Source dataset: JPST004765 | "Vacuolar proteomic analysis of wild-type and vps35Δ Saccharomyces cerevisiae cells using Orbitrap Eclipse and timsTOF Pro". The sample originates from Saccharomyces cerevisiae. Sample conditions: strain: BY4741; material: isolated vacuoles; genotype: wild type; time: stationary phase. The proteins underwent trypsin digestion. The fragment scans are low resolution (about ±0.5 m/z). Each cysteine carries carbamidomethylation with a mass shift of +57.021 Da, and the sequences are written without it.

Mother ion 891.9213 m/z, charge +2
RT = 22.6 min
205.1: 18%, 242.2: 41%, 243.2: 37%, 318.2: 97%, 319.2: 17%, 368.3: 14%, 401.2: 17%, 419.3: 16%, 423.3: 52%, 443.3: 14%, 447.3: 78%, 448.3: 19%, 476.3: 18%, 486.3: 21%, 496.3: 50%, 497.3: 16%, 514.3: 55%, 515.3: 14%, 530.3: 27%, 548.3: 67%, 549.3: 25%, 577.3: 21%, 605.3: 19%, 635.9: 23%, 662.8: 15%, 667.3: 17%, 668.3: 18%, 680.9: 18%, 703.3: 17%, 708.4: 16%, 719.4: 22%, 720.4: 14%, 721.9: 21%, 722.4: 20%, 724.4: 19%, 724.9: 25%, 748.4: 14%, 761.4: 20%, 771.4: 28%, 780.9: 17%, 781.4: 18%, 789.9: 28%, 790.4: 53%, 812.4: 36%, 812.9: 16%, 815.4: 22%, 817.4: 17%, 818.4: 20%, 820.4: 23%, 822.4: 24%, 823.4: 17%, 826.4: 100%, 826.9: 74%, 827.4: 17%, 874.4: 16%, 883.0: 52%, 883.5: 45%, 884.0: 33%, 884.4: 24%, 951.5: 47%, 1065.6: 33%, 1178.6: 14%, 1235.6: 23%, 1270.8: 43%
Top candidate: GFLETGNLEDHFYQL
Estimated probability: 0.99
PTMs: none
Precursor mass error: +1.1 ppm
Share of listed intensity explained: 45%
Backbone bonds with an ion: 10 of 14
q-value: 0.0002
Protein: V-type proton ATPase subunit d (VMA6, P32366)
Measured neutral mass: 1781.828 Da
Cleavage: one end was not made by the enzyme
Residues the ladder does not order: G1-F2, D10-F12, Y13-Q14
Marked peaks: y3 at 423.3, y6 at 822.4, y7 at 951.5, y7^2+ at 476.3, y9 at 1178.6, y10 at 1235.6, y13^2+ at 789.9, b2 at 205.1, b3 at 318.2, b4 at 447.3, b5 at 548.3, b6 at 605.3, b7 at 719.4, b12^2+ at 680.9, b14^2+ at 826.4, y2-18 at 242.2, b5-18 at 530.3, b8-17 at 815.4, a4 at 419.3, a6 at 577.3, p-18^2+ at 883.0, b4 iso1 at 448.3, b5 iso1 at 549.3